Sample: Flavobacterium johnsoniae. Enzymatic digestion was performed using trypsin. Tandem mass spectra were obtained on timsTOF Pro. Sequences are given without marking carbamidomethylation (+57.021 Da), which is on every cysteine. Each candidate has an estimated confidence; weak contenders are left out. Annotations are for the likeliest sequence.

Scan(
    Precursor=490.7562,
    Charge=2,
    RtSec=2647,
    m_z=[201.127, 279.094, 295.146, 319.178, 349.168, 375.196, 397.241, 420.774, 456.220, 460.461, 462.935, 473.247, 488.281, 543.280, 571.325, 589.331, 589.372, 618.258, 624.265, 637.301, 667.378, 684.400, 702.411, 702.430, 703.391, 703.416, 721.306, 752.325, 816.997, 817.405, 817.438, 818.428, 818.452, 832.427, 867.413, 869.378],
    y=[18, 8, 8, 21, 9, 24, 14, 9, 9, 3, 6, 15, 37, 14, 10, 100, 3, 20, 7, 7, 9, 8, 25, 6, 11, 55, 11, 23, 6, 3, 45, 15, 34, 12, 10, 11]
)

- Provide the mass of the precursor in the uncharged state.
  Applying (m/z − 1.00728) × 2 yields 979.498 Da.

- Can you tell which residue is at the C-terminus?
  Arginine, written R.

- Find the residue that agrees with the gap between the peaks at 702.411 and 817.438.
  The spacing of 115.027 matches aspartate (D), whose residue mass is 115.027.

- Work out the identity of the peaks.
  375.196: y3 +AER, 488.281: y4 +L, 589.331: y5 +T, 702.411: y6 +L, 817.438: y7 +D, 279.094: b2 +YD, 684.400: y6-H2O

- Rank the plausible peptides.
  YDLTLAER
Confidence: 0.99

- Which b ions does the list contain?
  b2.

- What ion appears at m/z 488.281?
  At m/z 488.281: y4, corresponding to the last 4 residues (LAER), charge 1+.

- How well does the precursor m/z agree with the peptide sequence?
  Theoretical m/z 490.7560; mass error +0.4 ppm.

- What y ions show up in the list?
  y3, y4, y5, y6 and y7.